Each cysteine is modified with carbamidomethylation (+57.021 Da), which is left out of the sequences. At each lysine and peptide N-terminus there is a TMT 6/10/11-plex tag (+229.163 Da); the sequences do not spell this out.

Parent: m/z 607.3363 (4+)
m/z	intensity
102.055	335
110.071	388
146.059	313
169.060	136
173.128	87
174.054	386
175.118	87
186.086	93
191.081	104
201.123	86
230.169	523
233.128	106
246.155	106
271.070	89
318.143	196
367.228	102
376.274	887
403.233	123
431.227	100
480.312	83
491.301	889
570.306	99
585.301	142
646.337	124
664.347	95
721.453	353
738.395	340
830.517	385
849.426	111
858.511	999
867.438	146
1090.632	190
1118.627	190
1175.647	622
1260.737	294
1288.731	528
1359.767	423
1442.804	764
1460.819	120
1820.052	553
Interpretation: HIQLHPYGLATVEGW[+3.9949]DK (confidence 90%)
Chemical formula: C106[13C]8H174N26[15N]2O30
Calculated monoisotopic mass: 2425.3160 Da
Explained intensity: 81%
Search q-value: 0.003
From protein: UspA domain-containing protein (NEMVEDRAFT_v1g237392, A7SNQ5)
Species: Nematostella vectensis
Precursor neutral mass: 2425.316 Da
Peak annotations: 102.055 immonium E | 110.071 immonium H | 173.128 internal-TV-CO | 201.123 internal-TV | 230.169 whole tag | 246.155 y(2)++ | 318.143 internal-PYG | 367.228 b(1)+ | 376.274 y(1)+ | 431.227 internal-PYGL | 480.312 b(2)+ | 491.301 y(2)+ | 646.337 y(10)-NH3++ | 664.347 y(3)-NH3+ | 721.453 b(4)+ | 738.395 y(4)+ | 830.517 a(5)+ | 849.426 y(5)-H2O+ | 858.511 b(5)+ | 867.438 y(5)+ | 1090.632 a(7)+ | 1118.627 b(7)+ | 1175.647 b(8)+ | 1260.737 a(9)+ | 1288.731 b(9)+ | 1359.767 b(10)+ | 1442.804 b(11)-H2O+ | 1460.819 b(11)+

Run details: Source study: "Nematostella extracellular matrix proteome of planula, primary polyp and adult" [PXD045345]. The sample was obtained from Nematostella vectensis. Conditions of this sample: material: decellularized mesoglea (extracellular matrix). The proteins underwent trypsin digestion. Tandem mass spectra were obtained on Q Exactive.